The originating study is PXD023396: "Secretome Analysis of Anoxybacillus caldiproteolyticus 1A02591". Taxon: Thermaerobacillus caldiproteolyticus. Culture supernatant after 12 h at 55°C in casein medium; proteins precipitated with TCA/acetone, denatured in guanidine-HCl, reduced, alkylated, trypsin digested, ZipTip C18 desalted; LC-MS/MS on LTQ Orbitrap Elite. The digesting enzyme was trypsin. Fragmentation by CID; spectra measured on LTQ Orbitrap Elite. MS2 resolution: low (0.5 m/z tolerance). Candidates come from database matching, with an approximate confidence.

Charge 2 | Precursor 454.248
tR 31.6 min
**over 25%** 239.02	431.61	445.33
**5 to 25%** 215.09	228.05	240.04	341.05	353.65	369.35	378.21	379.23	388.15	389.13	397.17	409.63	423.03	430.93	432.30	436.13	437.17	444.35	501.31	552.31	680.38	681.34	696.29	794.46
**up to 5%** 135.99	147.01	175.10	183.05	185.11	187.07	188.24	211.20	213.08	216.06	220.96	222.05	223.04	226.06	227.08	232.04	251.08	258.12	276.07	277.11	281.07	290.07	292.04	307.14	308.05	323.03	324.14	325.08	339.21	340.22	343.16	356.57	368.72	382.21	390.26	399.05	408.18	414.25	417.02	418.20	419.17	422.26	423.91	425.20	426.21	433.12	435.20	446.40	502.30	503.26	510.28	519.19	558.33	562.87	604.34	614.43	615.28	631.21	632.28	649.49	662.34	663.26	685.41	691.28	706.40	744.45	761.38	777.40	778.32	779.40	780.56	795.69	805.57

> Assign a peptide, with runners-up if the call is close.
INQYIEK, 99%

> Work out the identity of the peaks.
276.07 y2+ | 552.31 y4+ | 680.38 y5+ | 341.05 y5++ | 794.46 y6+ | 228.05 b2+ | 632.28 b5+ | 761.38 b6+ | 258.12 y2-H2O+ | 662.34 y5-H2O+ | 777.40 y6-NH3+ | 339.21 b3-NH3+ | 501.31 b4-H2O+ | 744.45 b6-NH3+ | 445.33 precursor-H2O++ | 135.99 immonium Y | 681.34 y5+ isotope | 778.32 y6-NH3+ isotope

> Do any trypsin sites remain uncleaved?
None present.

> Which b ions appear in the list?
b2, b5 and b6.

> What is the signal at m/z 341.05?
The peak at m/z 341.05 is assigned to y5++, which represents the last 5 residues (QYIEK), charge 2+.